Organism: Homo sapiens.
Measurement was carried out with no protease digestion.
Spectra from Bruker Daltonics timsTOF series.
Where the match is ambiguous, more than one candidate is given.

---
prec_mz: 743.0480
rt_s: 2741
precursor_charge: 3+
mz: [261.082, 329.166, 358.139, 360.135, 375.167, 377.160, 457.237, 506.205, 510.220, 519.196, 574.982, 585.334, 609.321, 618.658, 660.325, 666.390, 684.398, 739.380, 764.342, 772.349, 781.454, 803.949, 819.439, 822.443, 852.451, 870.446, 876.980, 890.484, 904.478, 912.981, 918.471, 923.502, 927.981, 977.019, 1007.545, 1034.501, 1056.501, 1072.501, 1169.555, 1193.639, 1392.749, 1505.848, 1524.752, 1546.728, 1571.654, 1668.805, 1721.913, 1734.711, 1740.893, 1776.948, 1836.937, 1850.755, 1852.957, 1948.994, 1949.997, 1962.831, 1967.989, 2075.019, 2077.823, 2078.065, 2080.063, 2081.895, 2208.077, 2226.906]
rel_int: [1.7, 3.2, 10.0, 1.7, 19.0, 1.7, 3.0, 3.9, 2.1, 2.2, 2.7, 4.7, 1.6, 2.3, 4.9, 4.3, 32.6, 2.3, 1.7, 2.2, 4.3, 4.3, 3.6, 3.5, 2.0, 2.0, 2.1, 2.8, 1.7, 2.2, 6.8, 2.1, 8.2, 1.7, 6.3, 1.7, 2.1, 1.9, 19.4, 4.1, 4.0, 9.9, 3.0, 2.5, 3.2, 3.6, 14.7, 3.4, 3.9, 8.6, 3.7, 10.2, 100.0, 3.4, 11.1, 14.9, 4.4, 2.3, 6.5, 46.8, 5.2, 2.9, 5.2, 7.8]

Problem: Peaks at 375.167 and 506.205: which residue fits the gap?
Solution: A residue mass of 131.040, that of methionine (M), matches the observed gap of 131.038.

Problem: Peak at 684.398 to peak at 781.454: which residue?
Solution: Gap of 97.056 observed, consistent with residue mass 97.053 for proline (P).

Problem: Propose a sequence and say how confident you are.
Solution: SQLQKVPPEWKALTDMPQM (prob. 99%)

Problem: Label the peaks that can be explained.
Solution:
358.139: y3-NH3
375.167: y3
457.237: b4
506.205: y4
585.334: b5
666.390: b6-H2O
684.398: b6
781.454: b7
803.949: b14^2
852.451: b15-H2O^2
918.471: b16-NH3^2
1007.545: b9
1034.501: y9
1193.639: b10
1392.749: b12
1505.848: b13
1721.913: b15
1852.957: b16
1949.997: b17
2078.065: b18
Likely also present: FDLDYDFQRDYYDRMY/3 at m/z 742.31, with y11 1571.654, y12 1734.711, y14 1962.831, y15 2077.823